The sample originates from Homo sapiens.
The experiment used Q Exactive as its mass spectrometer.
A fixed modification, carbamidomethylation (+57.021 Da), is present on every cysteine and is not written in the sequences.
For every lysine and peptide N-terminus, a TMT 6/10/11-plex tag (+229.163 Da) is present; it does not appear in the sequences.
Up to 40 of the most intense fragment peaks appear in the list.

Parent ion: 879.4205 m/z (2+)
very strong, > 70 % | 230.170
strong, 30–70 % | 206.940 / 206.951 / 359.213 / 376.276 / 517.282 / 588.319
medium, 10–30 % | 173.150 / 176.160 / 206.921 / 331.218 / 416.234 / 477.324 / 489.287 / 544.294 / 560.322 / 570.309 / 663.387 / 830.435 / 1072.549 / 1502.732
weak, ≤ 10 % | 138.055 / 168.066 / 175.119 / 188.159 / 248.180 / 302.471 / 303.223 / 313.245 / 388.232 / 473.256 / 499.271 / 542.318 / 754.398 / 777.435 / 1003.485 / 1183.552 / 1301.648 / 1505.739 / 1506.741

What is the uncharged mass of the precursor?
From (m/z − 1.00728) × 2 we get 1756.826 Da.

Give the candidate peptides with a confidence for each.
EGTAPS(ph)ENGETK
Reliability: 99%

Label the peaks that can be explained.
intact tag = 230.17; a1 = 331.22; b1 = 359.21; y1 = 376.28; b2 = 416.23; y2 = 477.32; a3 = 489.29; b3-H2O = 499.27; b3 = 517.28; a4 = 560.32; b4-H2O = 570.31; b4 = 588.32; y4 = 663.39; b6-H3PO4 = 754.40; y5 = 777.44; precursor-H3PO4++ = 830.44; y8-H3PO4 = 1072.55; b10-H3PO4 = 1183.55; y11-H3PO4 = 1301.65

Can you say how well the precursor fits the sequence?
The calculated m/z comes out at 879.4216, for an error of -1.2 ppm.

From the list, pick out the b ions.
b1, b2, b3 and b4.